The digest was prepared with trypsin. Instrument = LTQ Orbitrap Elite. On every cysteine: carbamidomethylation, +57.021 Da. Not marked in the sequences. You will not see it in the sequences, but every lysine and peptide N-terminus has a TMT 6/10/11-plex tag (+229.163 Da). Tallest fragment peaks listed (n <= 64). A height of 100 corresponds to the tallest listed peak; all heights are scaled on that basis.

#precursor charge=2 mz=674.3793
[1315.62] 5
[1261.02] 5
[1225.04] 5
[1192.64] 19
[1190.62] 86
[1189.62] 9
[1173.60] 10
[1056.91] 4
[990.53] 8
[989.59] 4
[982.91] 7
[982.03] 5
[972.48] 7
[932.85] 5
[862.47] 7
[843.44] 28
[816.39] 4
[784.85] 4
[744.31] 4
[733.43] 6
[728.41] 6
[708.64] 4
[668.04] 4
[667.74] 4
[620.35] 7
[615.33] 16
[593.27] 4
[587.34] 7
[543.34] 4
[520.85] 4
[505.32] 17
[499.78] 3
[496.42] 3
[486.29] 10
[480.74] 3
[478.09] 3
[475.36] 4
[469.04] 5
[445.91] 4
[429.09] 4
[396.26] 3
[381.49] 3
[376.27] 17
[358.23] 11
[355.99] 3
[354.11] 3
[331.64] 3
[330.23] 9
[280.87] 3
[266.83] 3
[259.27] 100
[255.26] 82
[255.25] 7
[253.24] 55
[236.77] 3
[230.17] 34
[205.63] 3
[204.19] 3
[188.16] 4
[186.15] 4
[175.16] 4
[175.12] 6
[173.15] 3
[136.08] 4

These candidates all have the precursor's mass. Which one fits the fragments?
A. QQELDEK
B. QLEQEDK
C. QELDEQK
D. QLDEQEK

The answer is QQELDEK, option A. b and y ions matched: 12 for A, 6 for B, 4 for C and 6 for D.

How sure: 99%
Assignments: cleaved tag = 230.17, a1 = 330.23, b1 = 358.23, y1 = 376.27, b2 = 486.29, y2 = 505.32, a3 = 587.34, b3 = 615.33, y3 = 620.35, b4 = 728.41, y4 = 733.43, b5 = 843.44, y5 = 862.47, b6 = 972.48, y6 = 990.53